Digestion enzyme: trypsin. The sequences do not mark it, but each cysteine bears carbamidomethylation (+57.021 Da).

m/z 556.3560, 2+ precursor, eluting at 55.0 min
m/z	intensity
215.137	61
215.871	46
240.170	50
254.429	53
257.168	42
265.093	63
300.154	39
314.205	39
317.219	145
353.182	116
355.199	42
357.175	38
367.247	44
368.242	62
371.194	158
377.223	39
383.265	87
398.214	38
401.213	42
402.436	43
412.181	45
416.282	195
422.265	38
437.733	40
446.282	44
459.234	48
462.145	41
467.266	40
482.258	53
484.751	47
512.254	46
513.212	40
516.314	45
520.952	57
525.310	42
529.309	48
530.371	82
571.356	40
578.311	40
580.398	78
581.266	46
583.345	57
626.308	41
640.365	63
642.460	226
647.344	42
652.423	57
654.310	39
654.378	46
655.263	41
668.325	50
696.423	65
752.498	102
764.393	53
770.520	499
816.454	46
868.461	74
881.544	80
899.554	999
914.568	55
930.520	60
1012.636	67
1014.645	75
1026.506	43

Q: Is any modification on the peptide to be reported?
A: Modifications to report: none.

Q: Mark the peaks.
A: 317.22 (y3), 416.28 (y4), 642.46 (y6), 770.52 (y7), 899.55 (y8), 1012.64 (y9), 583.35 (b5), 696.42 (b6), 881.54 (y8-18), 314.21 (a3), 353.18 (IEQ-18 internal), 371.19 (IEQ internal), 383.27 (LLVG internal)

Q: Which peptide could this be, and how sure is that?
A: VIEQLLVGLK
Estimated confidence: 99%

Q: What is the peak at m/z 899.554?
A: The peak at m/z 899.554 is y8: the last 8 residues (EQLLVGLK), charge 1+.

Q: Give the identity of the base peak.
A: m/z 899.554 is labelled y8, which refers to the last 8 residues (EQLLVGLK), charge 1+.

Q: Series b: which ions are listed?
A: b5 and b6.

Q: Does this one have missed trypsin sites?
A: Zero.